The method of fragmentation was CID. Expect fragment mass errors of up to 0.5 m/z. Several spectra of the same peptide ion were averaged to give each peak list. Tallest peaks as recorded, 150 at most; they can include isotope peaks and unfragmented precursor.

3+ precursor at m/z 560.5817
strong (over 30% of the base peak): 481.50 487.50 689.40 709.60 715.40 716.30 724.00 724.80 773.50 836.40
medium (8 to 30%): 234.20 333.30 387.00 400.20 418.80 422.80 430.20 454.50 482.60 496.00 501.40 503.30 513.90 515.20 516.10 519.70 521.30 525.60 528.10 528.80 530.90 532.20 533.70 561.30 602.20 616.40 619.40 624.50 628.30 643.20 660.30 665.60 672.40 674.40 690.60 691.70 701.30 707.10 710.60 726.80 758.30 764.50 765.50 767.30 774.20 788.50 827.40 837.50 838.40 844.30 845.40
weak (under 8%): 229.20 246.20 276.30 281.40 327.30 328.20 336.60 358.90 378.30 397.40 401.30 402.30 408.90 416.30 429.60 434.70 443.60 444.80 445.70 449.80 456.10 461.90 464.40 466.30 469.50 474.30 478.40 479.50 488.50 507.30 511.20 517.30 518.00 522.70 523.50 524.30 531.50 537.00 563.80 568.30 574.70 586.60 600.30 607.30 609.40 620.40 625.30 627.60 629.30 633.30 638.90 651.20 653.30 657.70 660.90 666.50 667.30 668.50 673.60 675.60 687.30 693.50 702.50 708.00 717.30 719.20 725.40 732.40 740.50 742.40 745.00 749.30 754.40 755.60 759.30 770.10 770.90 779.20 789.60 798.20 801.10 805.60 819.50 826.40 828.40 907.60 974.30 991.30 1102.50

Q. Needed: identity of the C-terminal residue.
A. K, that is, lysine.

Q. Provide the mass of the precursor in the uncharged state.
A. It is 1678.723 Da, since (m/z − 1.00728) × 3 gives that value.

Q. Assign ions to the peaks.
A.
234.20,y2
333.30,y3
418.80,y7^2
422.80,b7^2
454.50,y8^2
487.50,b8-H2O^2
602.20,b4
672.40,y6-NH3
673.60,y6-NH3 13C
674.40,b11^2
689.40,y6
724.00,b12^2
758.30,b13-H2O^2
767.30,b13^2
773.50,b6
836.40,y7
837.50,y7 13C
844.30,b7
845.40,b7 13C
991.30,b8

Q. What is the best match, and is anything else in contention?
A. HYDWNGAM(ox)QPMVSK 0.99

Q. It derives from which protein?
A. Penicillin-binding protein activator LpoB (lpoB, P0AB38), residues 77 to 90.